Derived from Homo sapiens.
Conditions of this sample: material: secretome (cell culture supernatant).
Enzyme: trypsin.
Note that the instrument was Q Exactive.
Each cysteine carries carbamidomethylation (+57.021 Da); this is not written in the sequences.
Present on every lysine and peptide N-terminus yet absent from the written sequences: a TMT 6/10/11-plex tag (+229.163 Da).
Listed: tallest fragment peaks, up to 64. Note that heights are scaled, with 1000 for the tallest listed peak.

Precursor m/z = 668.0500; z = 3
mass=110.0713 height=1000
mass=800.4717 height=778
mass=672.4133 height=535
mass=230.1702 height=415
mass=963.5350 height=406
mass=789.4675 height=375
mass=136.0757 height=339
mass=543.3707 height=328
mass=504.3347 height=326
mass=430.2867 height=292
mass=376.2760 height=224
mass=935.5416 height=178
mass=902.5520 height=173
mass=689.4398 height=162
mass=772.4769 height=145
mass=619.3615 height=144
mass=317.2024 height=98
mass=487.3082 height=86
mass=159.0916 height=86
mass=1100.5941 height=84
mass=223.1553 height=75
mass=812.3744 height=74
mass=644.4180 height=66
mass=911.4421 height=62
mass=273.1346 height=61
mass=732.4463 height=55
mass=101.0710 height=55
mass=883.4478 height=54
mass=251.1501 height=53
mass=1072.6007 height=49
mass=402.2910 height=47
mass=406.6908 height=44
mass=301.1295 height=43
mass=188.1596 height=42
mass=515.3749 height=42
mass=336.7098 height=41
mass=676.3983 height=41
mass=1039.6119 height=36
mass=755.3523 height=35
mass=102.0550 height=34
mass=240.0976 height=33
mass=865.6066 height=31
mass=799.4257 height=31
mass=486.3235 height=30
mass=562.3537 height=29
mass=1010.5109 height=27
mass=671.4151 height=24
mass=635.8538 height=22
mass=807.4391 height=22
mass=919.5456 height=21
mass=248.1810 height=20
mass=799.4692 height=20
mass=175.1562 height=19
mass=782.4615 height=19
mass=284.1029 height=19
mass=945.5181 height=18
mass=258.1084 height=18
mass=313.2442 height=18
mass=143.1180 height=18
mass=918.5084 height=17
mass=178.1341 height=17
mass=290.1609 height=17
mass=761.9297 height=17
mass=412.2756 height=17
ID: SLLEQYHLGLDQK 0.99
Mods: only the fixed ones | Molecular formula: C85[13C]8H150N20[15N]2O26 | Monoisotopic mass: 2001.1301 Da | Precursor error: -0.9 ppm | Share of listed intensity explained: 87% | Bonds covered: 12 of 12 | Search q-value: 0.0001 | Protein match: Beta-glucuronidase (GUSB, P08236) | Location: 564-576 | Organism: Homo sapiens | Neutral mass: 2001.128 Da
Peak assignments:
| m/z | ion |
|---|---|
| 101.07 | imm(Q) |
| 102.06 | imm(E) |
| 110.07 | imm(H) |
| 136.08 | imm(Y) |
| 223.16 | HL-CO internal |
| 230.17 | intact tag |
| 240.10 | EQ-H2O internal |
| 251.15 | HL internal |
| 258.11 | EQ internal |
| 273.13 | YH-CO internal |
| 301.13 | YH internal |
| 317.20 | b1 |
| 376.28 | y1 |
| 402.29 | a2 |
| 412.28 | b2-H2O |
| 430.29 | b2 |
| 486.32 | y2-H2O |
| 487.31 | y2-NH3 |
| 504.33 | y2 |
| 515.37 | a3 |
| 543.37 | b3 |
| 619.36 | y3 |
| 635.85 | b9 2+ |
| 644.42 | a4 |
| 672.41 | b4 |
| 732.45 | y4 |
| 772.48 | a5 |
| 782.46 | b5-H2O |
| 789.47 | y5 |
| 800.47 | b5 |
| 902.55 | y6 |
| 935.54 | a6 |
| 945.52 | b6-H2O |
| 963.54 | b6 |
| 1039.61 | y7 |
| 1072.60 | a7 |
| 1100.59 | b7 |